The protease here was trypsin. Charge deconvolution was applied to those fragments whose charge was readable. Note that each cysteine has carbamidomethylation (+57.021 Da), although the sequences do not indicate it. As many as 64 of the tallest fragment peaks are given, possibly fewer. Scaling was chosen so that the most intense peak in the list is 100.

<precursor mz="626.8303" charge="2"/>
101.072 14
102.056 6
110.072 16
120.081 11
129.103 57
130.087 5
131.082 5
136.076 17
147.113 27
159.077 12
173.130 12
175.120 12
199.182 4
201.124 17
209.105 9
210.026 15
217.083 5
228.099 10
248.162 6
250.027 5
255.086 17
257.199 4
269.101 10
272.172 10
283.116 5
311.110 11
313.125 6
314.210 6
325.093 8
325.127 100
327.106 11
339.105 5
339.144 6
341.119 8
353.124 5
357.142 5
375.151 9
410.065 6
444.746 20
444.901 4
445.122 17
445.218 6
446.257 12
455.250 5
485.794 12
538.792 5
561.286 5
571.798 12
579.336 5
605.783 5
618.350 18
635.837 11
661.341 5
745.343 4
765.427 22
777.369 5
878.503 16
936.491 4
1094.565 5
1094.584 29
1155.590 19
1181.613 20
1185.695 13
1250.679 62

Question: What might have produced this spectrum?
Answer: ASSELFNQKTK (very strong, 99%)

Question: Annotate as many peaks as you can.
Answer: {"y1-18": 129.103, "y9": 1094.584, "y1": 147.113, "y6": 765.427, "y10": 1181.613, "y5": 618.350, "y7": 878.503, "Imm-Q": 101.072, "b2": 159.077, "Imm-F": 120.081, "b3-18": 228.099, "b4": 375.151, "y2": 248.162, "Imm-E": 102.056, "a2": 131.082, "y1-17": 130.087, "y9-18^2": 538.792, "b4-18": 357.142}

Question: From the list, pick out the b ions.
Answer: b2 and b4.

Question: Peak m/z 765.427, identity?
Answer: The peak at m/z 765.427 belongs to y6, i.e. the last 6 residues (FNQKTK), charge 1+.